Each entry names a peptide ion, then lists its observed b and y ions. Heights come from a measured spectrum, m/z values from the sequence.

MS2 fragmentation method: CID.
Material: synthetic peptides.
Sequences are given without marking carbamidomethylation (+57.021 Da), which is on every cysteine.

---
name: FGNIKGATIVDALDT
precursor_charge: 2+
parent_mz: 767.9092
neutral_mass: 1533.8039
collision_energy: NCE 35
peak_list:
- [235.092, 1, "y2"]
- [319.140, 2, "b3"]
- [348.177, 2, "y3"]
- [395.216, 1, "b8²⁺"]
- [419.214, 2, "y4"]
- [432.224, 6, "b4"]
- [451.758, 1, "b9²⁺"]
- [501.293, 2, "b10²⁺"]
- [534.241, 5, "y5"]
- [552.301, 1, "y11²⁺"]
- [558.806, 23, "b11²⁺"]
- [560.319, 4, "b5"]
- [594.325, 43, "b12²⁺"]
- [617.341, 1, "b6"]
- [633.309, 11, "y6"]
- [650.867, 31, "b13²⁺"]
- [665.864, 1, "y13²⁺"]
- [688.378, 10, "b7"]
- [694.375, 2, "y14²⁺"]
- [708.380, 100, "b14²⁺"]
- [746.393, 5, "y7"]
- [789.425, 8, "b8"]
- [847.441, 3, "y8"]
- [902.509, 30, "b9"]
- [918.478, 1, "y9"]
- [975.499, 3, "y10"]
- [1001.578, 39, "b10"]
- [1103.594, 4, "y11"]
- [1116.605, 13, "b11"]
- [1187.642, 21, "b12"]
- [1216.678, 1, "y12"]
- [1300.726, 11, "b13"]
- [1330.721, 1, "y13"]
- [1415.753, 1, "b14"]

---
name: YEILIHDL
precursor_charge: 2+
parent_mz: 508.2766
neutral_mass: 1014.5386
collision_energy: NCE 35
peak_list:
- [247.129, 5, "y2"]
- [249.140, 1, "y4²⁺"]
- [293.113, 72, "b2"]
- [305.682, 1, "y5²⁺"]
- [362.224, 2, "y6²⁺"]
- [384.188, 19, "y3"]
- [385.216, 3, "b6²⁺"]
- [406.197, 23, "b3"]
- [426.745, 1, "y7²⁺"]
- [442.729, 5, "b7²⁺"]
- [497.272, 23, "y4"]
- [519.281, 7, "b4"]
- [610.356, 43, "y5"]
- [632.365, 6, "b5"]
- [723.440, 100, "y6"]
- [769.424, 5, "b6"]
- [852.483, 4, "y7"]
- [884.451, 2, "b7"]

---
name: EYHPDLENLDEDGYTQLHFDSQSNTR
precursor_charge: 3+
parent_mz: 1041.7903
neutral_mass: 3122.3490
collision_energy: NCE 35
peak_list:
- [321.630, 1, "b5²⁺"]
- [346.670, 1, "y6²⁺"]
- [390.210, 1, "y3"]
- [404.183, 1, "y7²⁺"]
- [430.172, 7, "b3"]
- [442.693, 1, "b7²⁺"]
- [477.242, 2, "y4"]
- [527.225, 1, "b4"]
- [546.247, 4, "y9²⁺"]
- [556.256, 1, "b9²⁺"]
- [602.789, 2, "y10²⁺"]
- [605.300, 1, "y5"]
- [642.252, 1, "b5"]
- [666.818, 1, "y11²⁺"]
- [678.291, 1, "b11²⁺"]
- [692.332, 14, "y6"]
- [717.342, 3, "y12²⁺"]
- [735.805, 1, "b12²⁺"]
- [755.336, 2, "b6"]
- [764.315, 1, "b13²⁺"]
- [807.359, 11, "y7"]
- [827.384, 29, "y14²⁺"]
- [845.847, 1, "b14²⁺"]
- [884.378, 5, "b7"]
- [884.898, 5, "y15²⁺"]
- [896.371, 2, "b15²⁺"]
- [949.419, 17, "y16²⁺"]
- [954.428, 18, "y8"]
- [960.400, 2, "b16²⁺"]
- [998.421, 15, "b8"]
- [1006.933, 7, "y17²⁺"]
- [1063.475, 3, "y18²⁺"]
- [1085.472, 4, "b18²⁺"]
- [1091.486, 18, "y9"]
- [1111.505, 2, "b9"]
- [1120.496, 10, "y19²⁺"]
- [1159.006, 4, "b19²⁺"]
- [1185.017, 4, "y20²⁺"]
- [1204.571, 6, "y10"]
- [1216.519, 6, "b20²⁺"]
- [1226.532, 4, "b10"]
- [1241.559, 12, "y21²⁺"]
- [1260.035, 1, "b21²⁺"]
- [1299.073, 4, "y22²⁺"]
- [1324.065, 1, "b22²⁺"]
- [1332.629, 1, "y11"]
- [1347.599, 100, "y23²⁺"]
- [1355.575, 2, "b11"]
- [1416.129, 2, "y24²⁺"]
- [1424.602, 1, "b24²⁺"]
- [1433.677, 2, "y12"]
- [1470.602, 6, "b12"]
- [1475.126, 1, "b25²⁺"]
- [1497.661, 1, "y25²⁺"]
- [1527.623, 1, "b13"]
- [1596.740, 1, "y13"]
- [1653.762, 4, "y14"]
- [1690.687, 1, "b14"]
- [1768.789, 1, "y15"]
- [1791.734, 1, "b15"]
- [1897.831, 1, "y16"]
- [1919.793, 1, "b16"]

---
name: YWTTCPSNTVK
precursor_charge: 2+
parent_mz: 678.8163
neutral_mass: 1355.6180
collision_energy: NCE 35
peak_list:
- [246.181, 1, "y2"]
- [323.182, 1, "y6²⁺"]
- [347.229, 2, "y3"]
- [350.150, 32, "b2"]
- [403.197, 2, "y7²⁺"]
- [451.198, 10, "b3"]
- [453.721, 1, "y8²⁺"]
- [461.272, 2, "y4"]
- [504.245, 2, "y9²⁺"]
- [548.304, 1, "y5"]
- [552.245, 3, "b4"]
- [597.285, 5, "y10²⁺"]
- [645.357, 56, "y6"]
- [712.276, 11, "b5"]
- [805.387, 23, "y7"]
- [809.329, 1, "b6"]
- [896.361, 1, "b7"]
- [906.435, 27, "y8"]
- [1007.483, 100, "y9"]
- [1010.404, 1, "b8"]
- [1111.451, 2, "b9"]
- [1193.562, 2, "y10"]
- [1210.520, 5, "b10"]

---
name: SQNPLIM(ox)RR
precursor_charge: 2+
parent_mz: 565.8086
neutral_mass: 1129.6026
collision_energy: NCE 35
peak_list:
- [175.119, 56, "y1"]
- [216.098, 75, "b2"]
- [296.173, 7, "y4²⁺"]
- [330.141, 19, "b3"]
- [331.220, 20, "y2"]
- [352.715, 1, "y5²⁺"]
- [401.242, 50, "y6²⁺"]
- [427.194, 13, "b4"]
- [458.263, 100, "y7²⁺"]
- [478.255, 14, "y3"]
- [522.293, 30, "y8²⁺"]
- [540.278, 22, "b5"]
- [591.340, 5, "y4"]
- [653.362, 12, "b6"]
- [704.424, 6, "y5"]
- [800.397, 4, "b7"]
- [801.476, 10, "y6"]
- [915.519, 13, "y7"]
- [956.498, 45, "b8"]

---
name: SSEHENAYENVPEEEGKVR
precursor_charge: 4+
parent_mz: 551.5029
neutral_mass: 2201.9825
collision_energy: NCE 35
peak_list:
- [175.071, 1, "b2"]
- [175.119, 1, "y1"]
- [196.787, 1, "y5³⁺"]
- [230.156, 1, "y4²⁺"]
- [274.187, 1, "y2"]
- [294.677, 1, "y5²⁺"]
- [304.114, 1, "b3"]
- [315.166, 7, "y8³⁺"]
- [342.633, 2, "b6²⁺"]
- [348.189, 1, "y9³⁺"]
- [359.198, 1, "y6²⁺"]
- [386.203, 2, "y10³⁺"]
- [402.282, 1, "y3"]
- [423.719, 2, "y7²⁺"]
- [429.218, 5, "y11³⁺"]
- [459.683, 20, "b8²⁺"]
- [472.246, 100, "y8²⁺"]
- [507.251, 4, "y13³⁺"]
- [521.780, 9, "y9²⁺"]
- [524.204, 23, "b9²⁺"]
- [545.265, 1, "y14³⁺"]
- [570.215, 4, "b5"]
- [578.801, 65, "y10²⁺"]
- [581.226, 15, "b10²⁺"]
- [588.280, 1, "y15³⁺"]
- [588.346, 1, "y5"]
- [630.760, 49, "b11²⁺"]
- [643.323, 80, "y11²⁺"]
- [676.964, 5, "b18³⁺"]
- [676.980, 5, "y17³⁺"]
- [679.286, 1, "b12²⁺"]
- [684.258, 3, "b6"]
- [705.991, 1, "y18³⁺"]
- [717.389, 2, "y6"]
- [724.854, 22, "y12²⁺"]
- [755.295, 19, "b7"]
- [760.373, 2, "y13²⁺"]
- [808.329, 1, "b14²⁺"]
- [817.394, 1, "y14²⁺"]
- [846.432, 1, "y7"]
- [872.850, 1, "b15²⁺"]
- [881.916, 1, "y15²⁺"]
- [901.361, 1, "b16²⁺"]
- [918.359, 5, "b8"]
- [943.484, 3, "y8"]
- [950.445, 1, "y16²⁺"]
- [965.409, 1, "b17²⁺"]
- [1042.553, 1, "y9"]
- [1047.401, 1, "b9"]
- [1161.444, 2, "b10"]
- [1260.513, 1, "b11"]

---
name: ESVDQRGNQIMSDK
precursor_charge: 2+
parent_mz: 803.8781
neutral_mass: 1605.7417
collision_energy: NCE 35
peak_list:
- [262.140, 6, "y2"]
- [316.150, 2, "b3"]
- [349.172, 19, "y3"]
- [418.203, 1, "y7²⁺"]
- [431.177, 3, "b4"]
- [480.212, 26, "y4"]
- [507.734, 3, "b9²⁺"]
- [559.236, 2, "b5"]
- [564.276, 3, "b10²⁺"]
- [588.793, 100, "y10²⁺"]
- [593.296, 16, "y5"]
- [646.307, 11, "y11²⁺"]
- [673.312, 2, "b12²⁺"]
- [695.841, 10, "y12²⁺"]
- [715.337, 7, "b6"]
- [721.355, 6, "y6"]
- [730.825, 8, "b13²⁺"]
- [739.357, 47, "y13²⁺"]
- [772.358, 13, "b7"]
- [835.398, 3, "y7"]
- [886.401, 7, "b8"]
- [892.419, 10, "y8"]
- [1014.460, 17, "b9"]
- [1048.520, 3, "y9"]
- [1127.544, 30, "b10"]
- [1176.579, 8, "y10"]
- [1258.584, 28, "b11"]
- [1291.606, 3, "y11"]
- [1345.616, 7, "b12"]
- [1460.643, 17, "b13"]
- [1477.706, 1, "y13"]

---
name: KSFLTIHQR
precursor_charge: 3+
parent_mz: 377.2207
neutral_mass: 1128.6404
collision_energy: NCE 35
peak_list:
- [152.092, 1, "y2²⁺"]
- [175.119, 1, "y1"]
- [216.134, 1, "b2"]
- [220.622, 14, "y3²⁺"]
- [238.647, 1, "b4²⁺"]
- [277.164, 3, "y4²⁺"]
- [289.171, 1, "b5²⁺"]
- [303.178, 10, "y2"]
- [327.688, 3, "y5²⁺"]
- [345.713, 1, "b6²⁺"]
- [363.203, 1, "b3"]
- [384.230, 6, "y6²⁺"]
- [414.242, 2, "b7²⁺"]
- [440.236, 18, "y3"]
- [457.764, 10, "y7²⁺"]
- [476.287, 1, "b4"]
- [501.280, 100, "y8²⁺"]
- [553.320, 4, "y4"]
- [577.334, 2, "b5"]
- [654.368, 6, "y5"]
- [690.419, 1, "b6"]
- [767.452, 2, "y6"]
- [827.477, 1, "b7"]

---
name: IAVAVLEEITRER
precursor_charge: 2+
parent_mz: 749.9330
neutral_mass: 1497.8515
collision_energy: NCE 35
peak_list:
- [284.197, 27, "b3"]
- [304.162, 13, "y2"]
- [355.234, 47, "b4"]
- [402.222, 10, "y6²⁺"]
- [454.302, 24, "b5"]
- [460.263, 7, "y3"]
- [466.743, 9, "y7²⁺"]
- [523.285, 10, "y8²⁺"]
- [561.310, 12, "y4"]
- [567.386, 11, "b6"]
- [572.820, 13, "y9²⁺"]
- [598.356, 2, "b11²⁺"]
- [608.338, 20, "y10²⁺"]
- [657.872, 58, "y11²⁺"]
- [662.877, 5, "b12²⁺"]
- [674.394, 38, "y5"]
- [693.391, 25, "y12²⁺"]
- [696.429, 11, "b7"]
- [803.437, 47, "y6"]
- [825.472, 13, "b8"]
- [932.480, 22, "y7"]
- [938.556, 4, "b9"]
- [1039.603, 2, "b10"]
- [1045.564, 29, "y8"]
- [1144.632, 14, "y9"]
- [1195.704, 25, "b11"]
- [1215.669, 8, "y10"]
- [1314.738, 3, "y11"]
- [1324.747, 100, "b12"]
- [1385.775, 1, "y12"]

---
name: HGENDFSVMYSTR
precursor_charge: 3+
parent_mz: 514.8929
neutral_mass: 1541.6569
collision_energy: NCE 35
peak_list:
- [175.119, 3, "y1"]
- [195.088, 1, "b2"]
- [219.590, 1, "b4²⁺"]
- [263.635, 4, "y4²⁺"]
- [276.167, 9, "y2"]
- [277.104, 2, "b5²⁺"]
- [324.130, 1, "b3"]
- [329.155, 20, "y5²⁺"]
- [350.638, 11, "b6²⁺"]
- [363.199, 34, "y3"]
- [378.689, 22, "y6²⁺"]
- [394.154, 16, "b7²⁺"]
- [422.205, 8, "y7²⁺"]
- [438.173, 1, "b4"]
- [443.688, 48, "b8²⁺"]
- [495.739, 7, "y8²⁺"]
- [509.208, 3, "b9²⁺"]
- [526.262, 100, "y4"]
- [553.200, 17, "b5"]
- [553.253, 17, "y9²⁺"]
- [590.740, 24, "b10²⁺"]
- [610.274, 1, "y10²⁺"]
- [634.256, 11, "b11²⁺"]
- [657.302, 84, "y5"]
- [684.780, 1, "b12²⁺"]
- [700.269, 12, "b6"]
- [703.306, 1, "y12²⁺"]
- [756.371, 9, "y6"]
- [787.301, 21, "b7"]
- [843.403, 15, "y7"]
- [886.369, 64, "b8"]
- [990.471, 1, "y8"]
- [1017.409, 8, "b9"]

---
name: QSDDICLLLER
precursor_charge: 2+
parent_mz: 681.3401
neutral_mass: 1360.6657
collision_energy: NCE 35
peak_list:
- [216.098, 1, "b2"]
- [304.162, 25, "y2"]
- [322.211, 1, "y5²⁺"]
- [331.125, 1, "b3"]
- [402.226, 1, "y6²⁺"]
- [417.246, 72, "y3"]
- [446.152, 3, "b4"]
- [458.768, 2, "y7²⁺"]
- [516.281, 1, "y8²⁺"]
- [530.330, 44, "y4"]
- [559.236, 12, "b5"]
- [573.795, 1, "y9²⁺"]
- [617.311, 1, "y10²⁺"]
- [643.414, 31, "y5"]
- [719.266, 2, "b6"]
- [803.444, 100, "y6"]
- [832.351, 6, "b7"]
- [916.528, 14, "y7"]
- [945.435, 11, "b8"]
- [1031.555, 6, "y8"]
- [1058.519, 6, "b9"]
- [1146.582, 15, "y9"]
- [1187.561, 3, "b10"]
- [1233.614, 3, "y10"]

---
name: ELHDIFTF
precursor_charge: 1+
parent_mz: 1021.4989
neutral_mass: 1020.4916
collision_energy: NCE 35
peak_list:
- [380.193, 6, "b3"]
- [414.202, 2, "y3"]
- [495.220, 23, "b4"]
- [527.286, 3, "y4"]
- [608.304, 72, "b5"]
- [642.313, 6, "y5"]
- [755.372, 88, "b6"]
- [779.372, 27, "y6"]
- [856.420, 100, "b7"]
- [892.456, 8, "y7"]